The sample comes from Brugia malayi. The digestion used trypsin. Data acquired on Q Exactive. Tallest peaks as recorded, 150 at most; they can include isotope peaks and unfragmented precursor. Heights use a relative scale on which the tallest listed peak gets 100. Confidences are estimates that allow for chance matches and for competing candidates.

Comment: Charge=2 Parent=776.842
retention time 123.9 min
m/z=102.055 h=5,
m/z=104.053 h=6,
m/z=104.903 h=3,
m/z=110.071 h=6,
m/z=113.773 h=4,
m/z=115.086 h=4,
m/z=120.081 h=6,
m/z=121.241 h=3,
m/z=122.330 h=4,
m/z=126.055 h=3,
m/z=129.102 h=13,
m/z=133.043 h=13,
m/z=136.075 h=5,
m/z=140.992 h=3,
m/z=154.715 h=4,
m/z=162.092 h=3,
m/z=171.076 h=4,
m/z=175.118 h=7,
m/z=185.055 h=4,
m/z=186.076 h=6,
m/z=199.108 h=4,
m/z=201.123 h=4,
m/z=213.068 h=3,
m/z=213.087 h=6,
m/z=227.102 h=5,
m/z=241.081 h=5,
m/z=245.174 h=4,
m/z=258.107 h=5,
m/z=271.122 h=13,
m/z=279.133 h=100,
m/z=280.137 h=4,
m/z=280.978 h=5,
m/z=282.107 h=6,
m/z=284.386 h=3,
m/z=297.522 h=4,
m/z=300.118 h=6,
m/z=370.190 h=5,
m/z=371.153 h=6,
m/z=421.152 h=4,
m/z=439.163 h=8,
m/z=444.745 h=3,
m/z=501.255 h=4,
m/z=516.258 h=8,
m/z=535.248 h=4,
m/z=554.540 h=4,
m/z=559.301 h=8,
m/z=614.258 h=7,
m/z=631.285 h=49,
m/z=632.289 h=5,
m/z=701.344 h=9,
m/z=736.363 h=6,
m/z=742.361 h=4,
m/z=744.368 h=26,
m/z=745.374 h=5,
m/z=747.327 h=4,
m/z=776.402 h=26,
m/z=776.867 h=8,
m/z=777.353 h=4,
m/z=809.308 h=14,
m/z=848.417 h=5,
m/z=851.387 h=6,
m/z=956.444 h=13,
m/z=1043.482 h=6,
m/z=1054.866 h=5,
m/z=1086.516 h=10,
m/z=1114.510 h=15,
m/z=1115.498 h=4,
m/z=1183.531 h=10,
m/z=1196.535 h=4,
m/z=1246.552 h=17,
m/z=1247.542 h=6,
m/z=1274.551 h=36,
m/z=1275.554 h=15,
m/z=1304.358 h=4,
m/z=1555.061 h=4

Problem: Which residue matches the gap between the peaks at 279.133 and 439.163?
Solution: Here the gap is 160.030, a match for cysteine (C) with carbamidomethylation with its residue mass of 160.031.

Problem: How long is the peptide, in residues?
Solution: Residues: 13.

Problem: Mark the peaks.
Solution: 279.133 (y2 +PY) | 439.163 (y3 +C[+57.0215]) | 809.308 (y7) | 516.258 (b4) | 631.285 (b5 +D) | 744.368 (b6 +I) | 956.444 (b8 +PD) | 1043.482 (b9 +S) | 1114.510 (b10 +A) | 1274.551 (b11 +C[+57.0215]) | 421.152 (y3-H2O) | 271.122 (b2-NH3) | 370.190 (b3-NH3) | 614.258 (b5-NH3) | 1086.516 (a10) | 1246.552 (a11) | 213.087 (int PD) | 282.107 (int PDS-H2O) | 300.118 (int PDS) | 371.153 (int PDSA) | 102.055 (immonium E) | 104.053 (immonium M) | 133.043 (immonium C(cam)) | 136.075 (immonium Y) | 280.137 (y2 M+1) | 632.289 (b5 M+1) | 745.374 (b6 M+1) | 1275.554 (b11 M+1)

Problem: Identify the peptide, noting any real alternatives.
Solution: MRVEDIPDSAC[+57.0215]PY
Estimated probability: 0.99

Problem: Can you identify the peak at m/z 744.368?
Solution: m/z 744.368 = b6; the first 6 residues (MRVEDI), charge 1+.

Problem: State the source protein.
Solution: Bm9285 (Bm9285, A0A1U7F3C2), residues 267 to 279.

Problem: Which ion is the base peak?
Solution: Peak m/z 279.133 -> y2: the last 2 residues (PY), charge 1+.